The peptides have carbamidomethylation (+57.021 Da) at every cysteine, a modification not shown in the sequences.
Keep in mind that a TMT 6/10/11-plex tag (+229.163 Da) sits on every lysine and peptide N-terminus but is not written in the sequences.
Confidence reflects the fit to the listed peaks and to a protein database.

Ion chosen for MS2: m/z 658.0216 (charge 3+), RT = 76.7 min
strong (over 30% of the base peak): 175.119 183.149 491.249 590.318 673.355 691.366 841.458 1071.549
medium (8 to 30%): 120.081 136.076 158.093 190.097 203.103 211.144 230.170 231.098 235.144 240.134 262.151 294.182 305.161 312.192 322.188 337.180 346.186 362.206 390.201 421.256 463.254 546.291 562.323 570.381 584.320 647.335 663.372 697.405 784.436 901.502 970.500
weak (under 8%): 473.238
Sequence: CTVTPLTEGSLYVFR [0.99]
Modified residues: only the fixed ones
Monoisotopic mass: 1971.0338 Da
Precursor error: +4.6 ppm
Explained intensity: 85%
Backbone bonds with an ion: 13 of 14
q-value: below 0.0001
Species: Mus musculus
Observed mass: 1971.043 Da
Stretches of unproven order: P5-L6
Assignments:
- imm F, 120.08
- imm Y, 136.08
- y1-NH3, 158.09
- y1, 175.12
- PL-CO internal, 183.15
- TE-CO internal, 203.10
- PL internal, 211.14
- tag ion, 230.17
- TE internal, 231.10
- TPL-H2O internal, 294.18
- y2-NH3, 305.16
- TPL internal, 312.19
- y2, 322.19
- a1, 362.21
- b1, 390.20
- y3, 421.26
- a2, 463.25
- b2-H2O, 473.24
- b2, 491.25
- a3, 562.32
- y4, 584.32
- b3, 590.32
- a4, 663.37
- b4-H2O, 673.36
- b4, 691.37
- y5, 697.41
- y6, 784.44
- y7, 841.46
- b6, 901.50
- y8, 970.50
- y9, 1071.55

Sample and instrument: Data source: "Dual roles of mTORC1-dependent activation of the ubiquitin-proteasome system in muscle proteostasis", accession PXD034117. The sample was sourced from Mus musculus. The enzyme used for digestion was trypsin. Instrument of acquisition: Q Exactive HF.